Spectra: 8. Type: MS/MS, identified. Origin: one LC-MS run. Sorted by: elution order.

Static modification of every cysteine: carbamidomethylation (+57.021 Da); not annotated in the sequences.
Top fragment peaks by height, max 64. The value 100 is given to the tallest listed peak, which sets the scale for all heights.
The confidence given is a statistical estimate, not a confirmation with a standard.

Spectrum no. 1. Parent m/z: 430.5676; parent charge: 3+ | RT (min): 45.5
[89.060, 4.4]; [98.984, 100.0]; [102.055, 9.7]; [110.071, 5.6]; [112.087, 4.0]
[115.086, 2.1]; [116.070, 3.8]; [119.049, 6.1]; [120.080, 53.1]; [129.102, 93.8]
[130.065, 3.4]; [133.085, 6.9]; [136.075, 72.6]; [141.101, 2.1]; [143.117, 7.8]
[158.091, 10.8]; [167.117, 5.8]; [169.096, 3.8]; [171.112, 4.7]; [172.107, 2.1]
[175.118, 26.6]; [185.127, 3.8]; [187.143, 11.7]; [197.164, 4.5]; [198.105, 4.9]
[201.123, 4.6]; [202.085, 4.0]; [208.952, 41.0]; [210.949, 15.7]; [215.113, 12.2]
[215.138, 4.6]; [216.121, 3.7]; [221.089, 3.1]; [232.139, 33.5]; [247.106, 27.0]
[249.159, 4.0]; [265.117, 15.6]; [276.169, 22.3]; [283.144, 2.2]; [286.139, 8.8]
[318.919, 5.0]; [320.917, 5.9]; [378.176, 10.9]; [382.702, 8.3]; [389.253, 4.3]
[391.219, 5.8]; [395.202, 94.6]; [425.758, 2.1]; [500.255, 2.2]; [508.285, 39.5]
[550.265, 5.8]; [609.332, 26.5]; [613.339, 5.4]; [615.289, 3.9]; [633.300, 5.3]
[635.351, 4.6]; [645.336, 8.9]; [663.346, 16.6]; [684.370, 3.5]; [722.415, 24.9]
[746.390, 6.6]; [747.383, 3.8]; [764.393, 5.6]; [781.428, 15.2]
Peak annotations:
ion	m/z
y_1	175.118
y_2	232.139
y_3	395.202
y_3 2+	198.105
y_4	508.285
y_5	609.332
y_6	722.415
y_7 2+	425.758
y_1-NH3	158.091
y_2-NH3	215.113
y_3-NH3	378.176
b_4-H2O	550.265
b_5-H2O	663.346
b_6-H2O	764.393
b_6-H2O 2+	382.702
a_1	102.055
a_2	265.117
internal-IT-CO	187.143
internal-IT	215.138
internal-YG	221.089
internal-FK	276.169
internal-FKI	389.253
imm R-NH3	112.087
imm F	120.080
imm Y	136.075
Candidate peptides:
  EYFKITLYGR: firm
Order not fixed by the main ion series: E1-F3

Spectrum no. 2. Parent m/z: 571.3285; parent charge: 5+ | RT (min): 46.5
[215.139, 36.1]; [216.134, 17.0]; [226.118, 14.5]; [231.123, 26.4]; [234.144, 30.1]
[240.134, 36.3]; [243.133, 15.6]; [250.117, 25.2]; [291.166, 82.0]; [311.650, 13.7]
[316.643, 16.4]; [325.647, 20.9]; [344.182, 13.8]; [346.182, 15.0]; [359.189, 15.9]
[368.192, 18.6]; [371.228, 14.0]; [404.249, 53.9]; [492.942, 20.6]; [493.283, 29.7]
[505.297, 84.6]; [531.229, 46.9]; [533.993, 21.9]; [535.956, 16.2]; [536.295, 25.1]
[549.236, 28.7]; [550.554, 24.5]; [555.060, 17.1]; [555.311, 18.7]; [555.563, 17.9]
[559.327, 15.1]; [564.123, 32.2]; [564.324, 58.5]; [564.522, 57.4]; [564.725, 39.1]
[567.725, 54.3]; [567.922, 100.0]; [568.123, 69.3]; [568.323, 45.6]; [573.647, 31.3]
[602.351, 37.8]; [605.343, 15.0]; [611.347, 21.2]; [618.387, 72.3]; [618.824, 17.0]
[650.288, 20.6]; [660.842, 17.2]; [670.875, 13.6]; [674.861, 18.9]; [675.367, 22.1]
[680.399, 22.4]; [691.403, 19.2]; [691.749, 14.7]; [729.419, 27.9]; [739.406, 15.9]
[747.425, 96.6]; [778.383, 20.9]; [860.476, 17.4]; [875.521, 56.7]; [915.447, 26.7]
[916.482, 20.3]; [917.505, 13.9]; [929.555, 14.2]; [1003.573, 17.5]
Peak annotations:
ion	m/z
y_2	234.144
y_3	291.166
y_4	404.249
y_5	505.297
y_6	618.387
y_7	747.425
y_8	875.521
y_9	1003.573
y_14 3+	533.993
y_2-H2O	216.134
y_7-H2O	729.419
y_9-H2O 2+	493.283
b_5-H2O	549.236
b_6-H2O	650.288
b_6-H2O 2+	325.647
b_12-H2O 2+	674.861
b_13-NH3 2+	739.406
b_15-NH3 2+	860.476
prec-H2O 5+	567.725
prec-NH3 5+	567.922
internal-TL	215.139
internal-EL	243.133
internal-ELT	344.182
internal-TIGS	359.189
internal-KEL	371.228
prec-NH3 5+ isotope	568.123
prec-NH3 5+ 2nd isotope	568.323
b_12-H2O 2+ isotope	675.367
Candidate peptides:
  EGDKHTLSKKELKELIQKELTIGSK: good
Order not fixed by the main ion series: E1-E11, L12-I16, S24-K25

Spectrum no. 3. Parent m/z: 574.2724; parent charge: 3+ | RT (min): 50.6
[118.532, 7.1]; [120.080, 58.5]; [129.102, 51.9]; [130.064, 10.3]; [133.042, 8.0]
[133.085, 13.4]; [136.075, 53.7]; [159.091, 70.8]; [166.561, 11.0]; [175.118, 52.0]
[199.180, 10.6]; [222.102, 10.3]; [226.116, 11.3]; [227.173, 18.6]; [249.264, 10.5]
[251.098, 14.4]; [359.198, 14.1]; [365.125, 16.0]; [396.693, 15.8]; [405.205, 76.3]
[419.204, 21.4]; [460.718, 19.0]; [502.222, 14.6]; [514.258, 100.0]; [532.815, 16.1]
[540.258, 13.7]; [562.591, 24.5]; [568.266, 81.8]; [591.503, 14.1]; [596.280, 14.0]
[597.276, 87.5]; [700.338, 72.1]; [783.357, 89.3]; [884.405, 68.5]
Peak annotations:
ion	m/z
y_1	175.118
y_4	540.258
y_5	597.276
y_6	783.357
y_7	884.405
b_4	514.258
b_5	700.338
b_6 2+	419.204
b_7-H2O 2+	460.718
prec-H2O 3+	568.266
imm F	120.080
imm W	159.091
Candidate peptides:
  RDLEWHTWGMFSR: firm
Order not fixed by the main ion series: R1-E4, M10-S12

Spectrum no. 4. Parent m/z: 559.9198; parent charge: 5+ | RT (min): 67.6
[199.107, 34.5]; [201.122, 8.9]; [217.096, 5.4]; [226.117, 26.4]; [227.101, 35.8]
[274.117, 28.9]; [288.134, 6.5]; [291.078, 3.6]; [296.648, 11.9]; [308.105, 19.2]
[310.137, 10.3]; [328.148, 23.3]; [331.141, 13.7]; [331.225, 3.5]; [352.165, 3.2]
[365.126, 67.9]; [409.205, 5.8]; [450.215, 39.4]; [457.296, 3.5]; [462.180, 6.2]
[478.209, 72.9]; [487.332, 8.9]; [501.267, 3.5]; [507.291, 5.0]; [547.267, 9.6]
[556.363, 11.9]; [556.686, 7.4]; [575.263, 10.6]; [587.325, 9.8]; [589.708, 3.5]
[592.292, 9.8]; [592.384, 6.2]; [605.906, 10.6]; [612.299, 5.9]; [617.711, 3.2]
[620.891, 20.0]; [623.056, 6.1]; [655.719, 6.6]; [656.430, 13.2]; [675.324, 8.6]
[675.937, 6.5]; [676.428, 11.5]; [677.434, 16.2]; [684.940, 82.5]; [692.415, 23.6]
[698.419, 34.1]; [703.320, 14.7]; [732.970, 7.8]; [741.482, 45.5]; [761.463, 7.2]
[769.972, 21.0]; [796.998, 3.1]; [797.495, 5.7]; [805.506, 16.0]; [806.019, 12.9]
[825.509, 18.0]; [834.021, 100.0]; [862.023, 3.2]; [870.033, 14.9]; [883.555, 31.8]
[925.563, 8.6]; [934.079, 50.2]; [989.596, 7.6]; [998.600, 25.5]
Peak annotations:
ion	m/z
y_4	487.332
y_10 2+	605.906
y_11 2+	656.430
y_12 2+	684.940
y_13 2+	741.482
y_14 2+	805.506
y_15 2+	834.021
y_16 2+	883.555
y_17 2+	934.079
y_17 3+	623.056
y_18 2+	998.600
y_19 3+	698.419
b_2	308.105
b_3	365.126
b_4	478.209
b_5	575.263
b_6	703.320
y_12-H2O 2+	675.937
y_12-NH3 2+	676.428
y_13-NH3 2+	732.970
y_14-NH3 2+	796.998
y_15-NH3 2+	825.509
y_17-NH3 2+	925.563
y_18-H2O 2+	989.596
a_4	450.215
a_5	547.267
a_6	675.324
internal-PE-CO	199.107
internal-TV	201.122
internal-PQ	226.117
internal-PE	227.101
internal-PET-H2O	310.137
internal-PET	328.148
internal-CGL	331.141
internal-PETVGQ	612.299
y_14-NH3 2+ isotope	797.495
Candidate peptides:
  FCGLPQPETVGQLGTVLRNLKLARK: firm
Order not fixed by the main ion series: F1-C2, V16-K21, L22-K25

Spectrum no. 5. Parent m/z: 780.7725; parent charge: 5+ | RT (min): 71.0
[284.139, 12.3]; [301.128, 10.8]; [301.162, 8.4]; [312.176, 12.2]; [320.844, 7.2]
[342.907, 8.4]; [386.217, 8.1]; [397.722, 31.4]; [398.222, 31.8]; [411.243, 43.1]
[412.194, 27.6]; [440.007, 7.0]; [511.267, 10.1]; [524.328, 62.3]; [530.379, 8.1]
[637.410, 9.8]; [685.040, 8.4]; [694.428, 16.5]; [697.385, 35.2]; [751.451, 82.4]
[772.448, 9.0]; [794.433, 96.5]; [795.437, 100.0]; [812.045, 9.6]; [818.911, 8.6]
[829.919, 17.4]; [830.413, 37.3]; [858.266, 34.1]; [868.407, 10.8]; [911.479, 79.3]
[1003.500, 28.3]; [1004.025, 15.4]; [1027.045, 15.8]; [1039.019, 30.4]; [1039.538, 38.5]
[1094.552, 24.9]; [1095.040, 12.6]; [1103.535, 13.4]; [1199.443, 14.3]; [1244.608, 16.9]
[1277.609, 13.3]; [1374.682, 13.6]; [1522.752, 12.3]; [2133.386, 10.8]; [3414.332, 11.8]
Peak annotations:
ion	m/z
y_2	312.176
y_3	411.243
y_4	524.328
y_5	637.410
y_6	694.428
y_7	751.451
y_8	911.479
y_9	1039.538
y_12	1374.682
y_14 2+	829.919
y_17 2+	1003.500
y_18 2+	1039.019
y_21 2+	1244.608
internal-PW	284.139
internal-YH	301.128
internal-QPW	412.194
Candidate peptides:
  IVGGWECEQHSQPWQAALYHFSTFQCGGILVHR selected as M+1: good
Order not fixed by the main ion series: I1-Q12, P13-Q15, A17-Y19, H20-F21, S22-F24, H32-R33

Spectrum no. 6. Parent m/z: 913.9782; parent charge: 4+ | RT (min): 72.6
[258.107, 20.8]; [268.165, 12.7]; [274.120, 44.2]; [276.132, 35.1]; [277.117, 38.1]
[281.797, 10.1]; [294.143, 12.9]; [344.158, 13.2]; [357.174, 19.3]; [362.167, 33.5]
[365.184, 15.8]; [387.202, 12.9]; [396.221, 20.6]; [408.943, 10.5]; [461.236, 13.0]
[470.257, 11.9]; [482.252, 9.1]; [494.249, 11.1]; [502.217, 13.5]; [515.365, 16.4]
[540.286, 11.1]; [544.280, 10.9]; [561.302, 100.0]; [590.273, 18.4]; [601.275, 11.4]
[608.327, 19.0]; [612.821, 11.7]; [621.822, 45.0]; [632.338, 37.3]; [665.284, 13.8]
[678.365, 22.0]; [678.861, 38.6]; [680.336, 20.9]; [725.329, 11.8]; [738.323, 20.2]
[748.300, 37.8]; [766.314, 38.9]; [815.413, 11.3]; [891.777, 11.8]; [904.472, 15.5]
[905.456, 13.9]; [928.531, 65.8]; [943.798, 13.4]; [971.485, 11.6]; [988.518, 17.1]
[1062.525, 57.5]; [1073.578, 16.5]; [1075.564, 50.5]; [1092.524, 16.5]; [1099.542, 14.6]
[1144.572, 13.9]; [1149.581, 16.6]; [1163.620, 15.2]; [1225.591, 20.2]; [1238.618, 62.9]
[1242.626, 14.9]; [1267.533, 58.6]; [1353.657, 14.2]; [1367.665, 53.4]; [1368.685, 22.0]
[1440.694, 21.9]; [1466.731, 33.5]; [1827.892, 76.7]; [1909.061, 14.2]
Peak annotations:
ion	m/z
y_4	515.365
y_8	988.518
y_9	1075.564
y_10	1238.618
y_11	1367.665
y_12	1466.731
y_13 2+	815.413
y_15	1827.892
y_18 2+	1099.542
b_3	365.184
b_6	680.336
b_10 2+	540.286
b_11	1242.626
b_11 2+	621.822
b_12 2+	678.365
y_15-H2O 2+	905.456
b_11-NH3	1225.591
b_11-H2O 2+	612.821
b_16-NH3 2+	904.472
internal-PTY-H2O	344.158
internal-VEQ	357.174
internal-PTY	362.167
internal-PTYV	461.236
internal-IVEQ	470.257
internal-PTYVE	590.273
b_12 2+ isotope	678.861
Candidate peptides:
  LNHSLDKGTLYIVEQIPTYVEYSEQTDVLRK selected as M+1: good
Order not fixed by the main ion series: L1-H3, S4-D6, K7-L10, E14-I16, P17-T18, E24-D27, V28-K31

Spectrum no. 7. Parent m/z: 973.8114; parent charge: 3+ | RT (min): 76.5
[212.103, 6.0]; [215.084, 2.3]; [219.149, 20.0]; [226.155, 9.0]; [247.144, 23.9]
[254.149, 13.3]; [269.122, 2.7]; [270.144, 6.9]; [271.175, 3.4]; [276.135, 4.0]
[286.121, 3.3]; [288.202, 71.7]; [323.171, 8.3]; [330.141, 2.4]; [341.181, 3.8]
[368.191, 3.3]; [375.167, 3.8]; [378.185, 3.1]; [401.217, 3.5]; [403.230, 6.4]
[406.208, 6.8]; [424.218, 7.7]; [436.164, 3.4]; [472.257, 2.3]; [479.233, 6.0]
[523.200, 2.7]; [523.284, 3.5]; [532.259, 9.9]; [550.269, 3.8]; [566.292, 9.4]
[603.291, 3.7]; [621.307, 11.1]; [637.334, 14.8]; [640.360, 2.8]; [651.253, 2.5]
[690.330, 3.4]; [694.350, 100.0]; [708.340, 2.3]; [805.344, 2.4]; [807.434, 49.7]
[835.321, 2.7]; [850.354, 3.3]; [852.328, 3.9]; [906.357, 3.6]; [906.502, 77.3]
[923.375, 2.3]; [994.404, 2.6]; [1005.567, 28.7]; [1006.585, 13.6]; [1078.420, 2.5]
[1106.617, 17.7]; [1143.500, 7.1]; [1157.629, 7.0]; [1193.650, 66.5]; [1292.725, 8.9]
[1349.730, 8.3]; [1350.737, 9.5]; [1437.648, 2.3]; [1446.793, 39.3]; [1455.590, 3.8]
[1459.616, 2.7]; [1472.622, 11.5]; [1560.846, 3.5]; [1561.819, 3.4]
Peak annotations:
ion	m/z
y_2	288.202
y_3	403.230
y_4	566.292
y_5	637.334
y_6	694.350
y_7	807.434
y_8	906.502
y_9	1005.567
y_10	1106.617
y_11	1193.650
y_12	1292.725
y_13	1349.730
y_14	1446.793
y_15	1560.846
b_2	247.144
b_3	378.185
b_4	479.233
b_5	550.269
b_6	621.307
b_7	708.340
b_10	1143.500
b_13	1472.622
y_2-NH3	271.175
b_5-H2O	532.259
b_6-H2O	603.291
b_7-H2O	690.330
b_8-H2O	850.354
b_13-NH3	1455.590
a_2	219.149
internal-NP	212.103
internal-PGV	254.149
internal-NPG	269.122
internal-FQ	276.135
internal-SQN	330.141
internal-PGVS	341.181
internal-NPGV	368.191
internal-MTAA	375.167
internal-CFQ	436.164
internal-SCFQ	523.200
y_13 isotope	1350.737
Candidate peptides:
  FVMTAASCFQSQNPGVSTVVLGAYDLR selected as M+1: good
Order not fixed by the main ion series: F1-V2, C8-Q10, S11-Q12, L26-R27

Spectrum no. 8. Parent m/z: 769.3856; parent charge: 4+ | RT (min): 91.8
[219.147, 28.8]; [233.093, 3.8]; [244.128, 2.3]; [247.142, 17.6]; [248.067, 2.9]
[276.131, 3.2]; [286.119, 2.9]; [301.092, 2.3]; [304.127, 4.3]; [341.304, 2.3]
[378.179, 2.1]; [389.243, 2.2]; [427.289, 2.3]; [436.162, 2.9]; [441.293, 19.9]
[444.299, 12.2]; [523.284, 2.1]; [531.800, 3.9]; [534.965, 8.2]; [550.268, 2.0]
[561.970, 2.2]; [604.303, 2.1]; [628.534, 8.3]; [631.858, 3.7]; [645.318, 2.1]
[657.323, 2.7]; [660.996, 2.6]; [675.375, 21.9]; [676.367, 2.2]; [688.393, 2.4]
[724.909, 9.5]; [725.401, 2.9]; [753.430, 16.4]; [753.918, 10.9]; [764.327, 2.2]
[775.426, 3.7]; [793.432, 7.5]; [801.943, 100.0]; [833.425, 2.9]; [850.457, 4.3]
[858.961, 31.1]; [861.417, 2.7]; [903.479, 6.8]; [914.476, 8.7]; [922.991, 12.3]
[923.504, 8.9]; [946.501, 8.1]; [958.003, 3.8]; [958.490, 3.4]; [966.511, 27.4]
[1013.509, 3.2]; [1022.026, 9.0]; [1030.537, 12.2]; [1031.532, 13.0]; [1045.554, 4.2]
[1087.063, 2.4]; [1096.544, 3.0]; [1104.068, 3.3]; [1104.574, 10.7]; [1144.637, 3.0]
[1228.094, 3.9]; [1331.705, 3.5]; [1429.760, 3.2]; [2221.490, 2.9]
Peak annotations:
ion	m/z
y_3	444.299
y_6	793.432
y_9 2+	531.800
y_11 2+	631.858
y_12 2+	675.375
y_13 2+	724.909
y_15 2+	801.943
y_15 3+	534.965
y_16 2+	858.961
y_17 2+	922.991
y_18 2+	966.511
y_19 2+	1030.537
y_20 2+	1104.068
b_2	247.142
b_3	378.179
b_5	550.268
y_7-NH3	833.425
y_8-NH3	946.501
y_9-NH3	1045.554
y_9-NH3 2+	523.284
y_10-NH3	1144.637
y_17-NH3 2+	914.476
y_18-NH3 2+	958.003
y_19-NH3 2+	1022.026
a_2	219.147
internal-MT	233.093
internal-TAA	244.128
internal-SC	248.067
internal-FQ	276.131
internal-MTA-H2O	286.119
internal-MTA	304.127
internal-CFQ	436.162
Candidate peptides:
  FVMTAASCFQSQNPGVSTVVLGAYDLRR: firm
Order not fixed by the main ion series: F1-V2, T4-A5, A6-C8, P14-G15, T18-V19, V20-G22, A23-D25, L26-R28

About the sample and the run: Species of origin: Homo sapiens. The sample: material: urine; method: MStern blot, Q Exactive, 75 min gradient, DDA. Digestion was done with trypsin. Fragmentation by HCD.